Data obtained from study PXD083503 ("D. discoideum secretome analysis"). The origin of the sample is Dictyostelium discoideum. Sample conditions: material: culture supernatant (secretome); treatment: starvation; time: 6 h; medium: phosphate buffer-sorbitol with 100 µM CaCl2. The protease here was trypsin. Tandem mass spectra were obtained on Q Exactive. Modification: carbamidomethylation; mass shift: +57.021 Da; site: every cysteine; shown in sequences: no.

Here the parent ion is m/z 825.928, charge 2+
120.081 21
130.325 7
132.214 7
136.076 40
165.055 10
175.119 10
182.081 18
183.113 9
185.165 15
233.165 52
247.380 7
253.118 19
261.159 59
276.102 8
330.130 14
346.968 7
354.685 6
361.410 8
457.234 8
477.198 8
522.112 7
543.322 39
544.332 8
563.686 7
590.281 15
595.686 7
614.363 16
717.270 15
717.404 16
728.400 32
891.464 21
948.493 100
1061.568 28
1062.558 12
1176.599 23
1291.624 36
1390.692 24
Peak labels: imm(F) at 120.081, imm(Y) at 136.076, y1 at 175.119, a2 at 233.165, b2 at 261.159, int. VDD at 330.130, int. FVDD at 477.198, y5 at 543.322, b5 at 590.281, y6 at 614.363, y7 at 728.400, y8 at 891.464, y9 at 948.493, y10 at 1061.568, y11 at 1176.599, y12 at 1291.624, y13 at 1390.692
Ranked matches:
* LFVDDLGYNAPSAIR - 99%
Calculated mass: 1649.8413 Da | Explained intensity: 73% | Cleavages seen: 10 of 14 | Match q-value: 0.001